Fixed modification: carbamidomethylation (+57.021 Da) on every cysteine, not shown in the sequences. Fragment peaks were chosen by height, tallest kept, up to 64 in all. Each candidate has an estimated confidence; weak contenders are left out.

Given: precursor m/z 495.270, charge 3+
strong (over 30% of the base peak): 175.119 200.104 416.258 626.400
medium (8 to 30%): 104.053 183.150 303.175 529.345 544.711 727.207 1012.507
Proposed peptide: AQLEAMVDPLIQR
ID confidence: almost certain
Lower-ranked matches: -
Modified residues: none
Species: Sordaria macrospora
Observed mass: 1482.788 Da
Residues whose order the peaks leave open: A1-Q2, L3-D8
Fragment ions: y1 at 175.119; y2 at 303.175; y3 at 416.258; y4 at 529.345; y5 at 626.400; b2 at 200.104; imm(M) at 104.053

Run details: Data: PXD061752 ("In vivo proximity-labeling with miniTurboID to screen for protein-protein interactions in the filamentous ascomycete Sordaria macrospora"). In terms of species, the sample is from Sordaria macrospora. Sample details: material: mycelium, biotin affinity-enriched proteins; medium: Biomalt maize medium. Digest: trypsin. The spectra were recorded on Q Exactive HF. Fragments with a clear isotope pattern were recalculated as singly charged ions.